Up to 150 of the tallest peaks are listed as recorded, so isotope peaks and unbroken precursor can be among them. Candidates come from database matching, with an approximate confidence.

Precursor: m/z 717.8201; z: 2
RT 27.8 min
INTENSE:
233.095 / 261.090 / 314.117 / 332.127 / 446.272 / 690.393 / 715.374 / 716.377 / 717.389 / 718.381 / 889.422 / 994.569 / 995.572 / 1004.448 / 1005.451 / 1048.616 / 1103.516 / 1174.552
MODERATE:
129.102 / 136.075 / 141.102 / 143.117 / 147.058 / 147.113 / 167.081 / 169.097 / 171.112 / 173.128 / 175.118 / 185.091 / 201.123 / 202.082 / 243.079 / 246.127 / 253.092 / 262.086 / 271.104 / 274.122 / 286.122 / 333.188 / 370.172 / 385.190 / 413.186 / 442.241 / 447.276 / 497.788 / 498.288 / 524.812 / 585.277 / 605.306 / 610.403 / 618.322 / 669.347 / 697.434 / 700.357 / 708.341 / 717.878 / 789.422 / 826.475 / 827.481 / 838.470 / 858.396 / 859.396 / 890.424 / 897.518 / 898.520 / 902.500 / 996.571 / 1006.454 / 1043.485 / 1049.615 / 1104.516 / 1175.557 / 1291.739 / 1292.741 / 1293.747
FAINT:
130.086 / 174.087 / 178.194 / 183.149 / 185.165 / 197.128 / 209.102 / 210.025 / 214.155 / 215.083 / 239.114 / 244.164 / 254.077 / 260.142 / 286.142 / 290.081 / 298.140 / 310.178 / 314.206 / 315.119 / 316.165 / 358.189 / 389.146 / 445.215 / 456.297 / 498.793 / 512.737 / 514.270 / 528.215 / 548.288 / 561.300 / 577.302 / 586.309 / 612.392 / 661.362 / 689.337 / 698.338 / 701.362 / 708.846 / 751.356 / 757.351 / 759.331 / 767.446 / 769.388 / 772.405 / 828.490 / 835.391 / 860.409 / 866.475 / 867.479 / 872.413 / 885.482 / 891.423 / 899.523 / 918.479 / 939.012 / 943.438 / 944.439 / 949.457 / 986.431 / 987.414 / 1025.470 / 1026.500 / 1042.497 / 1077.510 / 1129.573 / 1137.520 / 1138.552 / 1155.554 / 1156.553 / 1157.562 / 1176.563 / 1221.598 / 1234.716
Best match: EMAVDC[+71.0371]PGDLGTR (strong)
Mods: propionamide on C6 | Calculated monoisotopic mass: 1433.6279 Da | Precursor error: -1.6 ppm | Matched intensity: 45% | Bond coverage: 10 of 12 | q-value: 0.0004 | Protein: Protein PALS1 (PALS1, Q8N3R9) | Organism: Homo sapiens
Assigned peaks:
143.117,int AV-CO
171.112,int AV
175.118,y1+
233.095,a2+
243.079,b2-H2O+
261.090,b2+
262.086,int DC[+71.0371]-CO
286.142,int AVD
290.081,int DC[+71.0371]
314.117,b3-H2O+
315.119,b3-H2O+ isotope
316.165,y3-NH3+
332.127,b3+
333.188,y3+
358.189,y7++
389.146,int VDC[+71.0371]
413.186,b4-H2O+
445.215,y8++
446.272,y4+
447.276,y4+ isotope
528.215,b5-H2O+
561.300,y5+
618.322,y6+
715.374,y7+
716.377,y7+ isotope
889.422,y8+
890.424,y8+ isotope
891.423,y8+ 2nd isotope
986.431,y9-H2O+
987.414,y9-NH3+
1004.448,y9+
1005.451,y9+ isotope
1006.454,y9+ 2nd isotope
1103.516,y10+
1104.516,y10+ isotope
1174.552,y11+
1175.557,y11+ isotope
1176.563,y11+ 2nd isotope

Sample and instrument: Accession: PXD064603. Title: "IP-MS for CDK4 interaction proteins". organism=Homo sapiens. Conditions of this sample: strain: HEK-293T; material: cells; genotype: Flag empty vector; treatment: anti-Flag immunoprecipitation; time: 48 h after transfection; extract: Flag M2-agarose pull-down, SDS-PAGE. Proteins were subjected to digestion with trypsin. MS instrument: Orbitrap Fusion Lumos | fragmentation: HCD.